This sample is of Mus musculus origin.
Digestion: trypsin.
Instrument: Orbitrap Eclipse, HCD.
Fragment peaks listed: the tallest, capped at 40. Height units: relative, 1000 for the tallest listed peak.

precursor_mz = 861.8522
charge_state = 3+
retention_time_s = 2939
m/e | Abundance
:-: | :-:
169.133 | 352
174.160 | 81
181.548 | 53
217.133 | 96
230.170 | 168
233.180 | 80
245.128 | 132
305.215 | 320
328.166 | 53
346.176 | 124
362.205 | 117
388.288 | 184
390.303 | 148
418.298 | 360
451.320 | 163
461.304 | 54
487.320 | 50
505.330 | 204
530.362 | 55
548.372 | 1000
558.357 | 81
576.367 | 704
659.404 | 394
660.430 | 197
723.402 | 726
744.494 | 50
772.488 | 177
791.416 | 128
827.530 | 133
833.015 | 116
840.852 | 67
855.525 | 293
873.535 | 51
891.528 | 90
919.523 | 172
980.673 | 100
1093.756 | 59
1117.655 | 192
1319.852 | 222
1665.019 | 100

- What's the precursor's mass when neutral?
  That works out to 2582.535 Da: (m/z − 1.00728) × 3.

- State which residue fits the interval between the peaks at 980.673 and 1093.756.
  The gap is 113.083, which matches leucine or isoleucine (L/I), residue mass 113.084.

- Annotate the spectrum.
  * 451.32 = y1 +K[TMTpro]
* 548.37 = y2 +P
* 980.67 = y3 +K[TMTpro]
* 1093.76 = y4 +L
* 1319.85 = y6 +PE
* 660.43 = y6²⁺
* 1665.02 = y9 +PFT
* 833.02 = y9²⁺
* 418.30 = b1 +[TMTpro]-L
* 505.33 = b2 +S
* 576.37 = b3 +A
* 723.40 = b4 +M[Oxidation]
* 919.52 = b6 +PV
* 530.36 = y2-H2O
* 873.54 = y10-H2O²⁺
* 487.32 = b2-H2O
* 558.36 = b3-H2O
* 659.40 = b4-CH4SO
* 855.53 = b6-CH4SO
* 390.30 = a1
* 891.53 = a6
* 217.13 = internal PF-CO
* 245.13 = internal PF
* 328.17 = internal PFT-H2O
* 346.18 = internal PFT
* 772.49 = internal PELK[TMTpro]
* 305.22 = whole tag

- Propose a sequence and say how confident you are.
  [TMTpro]-LSAM[Oxidation]PVPFTPELK[TMTpro]PK[TMTpro]
Confidence: 99%

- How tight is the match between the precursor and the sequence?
  The m/z should be 861.8515 in theory, so the error is +0.8 ppm.